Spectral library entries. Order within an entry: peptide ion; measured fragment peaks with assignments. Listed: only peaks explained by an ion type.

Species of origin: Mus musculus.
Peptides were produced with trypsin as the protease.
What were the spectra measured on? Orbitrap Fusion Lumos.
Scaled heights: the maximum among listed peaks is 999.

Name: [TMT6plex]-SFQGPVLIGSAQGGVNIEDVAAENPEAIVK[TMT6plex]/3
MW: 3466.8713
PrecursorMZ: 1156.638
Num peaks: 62
186.087 45 internal QG
199.108 68 internal PE-CO
200.103 54 internal AQ
200.140 148 internal NI-CO
201.087 43 internal AE
212.103 62 internal NP
214.119 80 internal VN
215.103 29 internal DV
226.083 40 internal EN-H2O
227.103 183 internal PE
228.135 88 internal NI
230.171 384 intact tag
243.110 31 internal QGG
244.093 28 internal EN
245.077 48 internal ED
254.151 40 internal GPV
271.140 33 internal GVN
272.124 45 internal AAE
280.129 30 internal PEA-H2O
286.140 34 internal DVA
289.208 30 a1+
298.140 314 internal PEA
315.130 52 internal AEN
317.203 179 b1+
341.146 52 internal ENP
357.177 47 internal NIE
358.162 53 internal IED
376.277 717 y1+
411.224 90 internal PEAI
412.183 82 internal AENP
436.276 90 a2+
464.271 196 b2+
472.204 45 internal NIED
475.345 573 y2+
564.335 125 a3+
588.429 320 y3+
592.330 450 b3+
649.352 501 b4+
659.467 300 y4+
746.405 120 b5+
788.509 58 y5+
817.478 480 a6+
828.445 33 b6-NH3+
845.473 913 b6+
885.562 533 y6+
930.562 168 a7+
958.557 999 b7+
982.577 44 y7-NH3+
999.604 136 y7+
1043.643 37 a8+
1071.641 461 b8+
1128.657 150 b9+
1187.699 53 a10+
1197.679 33 b10-H2O+
1199.681 78 y9+
1215.695 157 b10+
1268.724 50 b11-H2O+
1270.722 78 y10+
1286.733 99 b11+
1414.792 68 b12+
1528.830 39 b14+
1529.831 44 b14+ iso1
Conf.: almost certain

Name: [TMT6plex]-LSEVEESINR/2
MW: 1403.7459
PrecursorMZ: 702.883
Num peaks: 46
157.109 43 y1-H2O+
158.093 74 y1-NH3+
173.129 55 internal SI-CO
175.119 458 y1+
183.113 20 internal SI-H2O
199.072 38 internal SE-H2O
201.124 50 internal SI
217.082 73 internal SE
228.135 22 internal IN
229.119 21 internal EV
230.171 999 intact tag
241.082 37 internal EE-H2O
259.093 59 internal EE
272.136 203 y2-NH3+
289.163 51 y2+
315.260 205 a1+
316.151 37 internal SEV
340.150 19 internal EVE-H2O
343.255 224 b1+
358.161 19 internal EVE
385.220 24 y3-NH3+
402.246 47 y3+
430.287 111 b2+
445.193 63 internal SEVE
472.253 49 y4-NH3+
489.279 242 y4+
531.334 95 a3+
541.316 20 b3-H2O+
559.329 388 b3+
601.293 19 y5-NH3+
618.321 192 y5+
630.402 40 a4+
658.398 284 b4+
694.371 68 p-NH3++
747.363 85 y6+
759.446 68 a5+
787.440 307 b5+
846.431 114 y7+
888.486 54 a6+
916.482 215 b6+
975.518 53 a7+
985.503 139 b7-H2O+
1003.514 222 b7+
1045.484 24 y9-NH3+
1062.505 246 y9+
1098.586 38 b8-H2O+
Conf.: almost certain

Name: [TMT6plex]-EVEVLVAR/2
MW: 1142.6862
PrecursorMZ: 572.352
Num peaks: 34
143.118 32 internal VA-CO
157.109 33 y1-H2O+
158.093 236 y1-NH3+
171.113 40 internal VA
175.119 933 y1+
185.165 39 internal VL-CO
201.124 24 internal VE-CO
211.108 19 internal VE-H2O
213.160 76 internal VL
229.119 131 internal VE
229.130 213 y2-NH3+
230.171 544 intact tag
246.156 108 y2+
312.229 26 internal VLV
328.187 90 internal VEV
328.199 72 y3-NH3+
331.219 195 a1+
342.203 43 internal EVL
345.225 76 y3+
359.213 397 b1+
430.287 76 a2+
441.272 48 internal VEVL
458.282 180 b2+
458.309 78 y4+
557.378 282 y5+
559.330 91 a3+
563.346 43 p-H2O++
587.324 855 b3+
658.398 128 a4+
686.393 999 b4+
771.482 53 a5+
785.488 330 y7+
799.477 795 b5+
898.545 179 b6+
Conf.: almost certain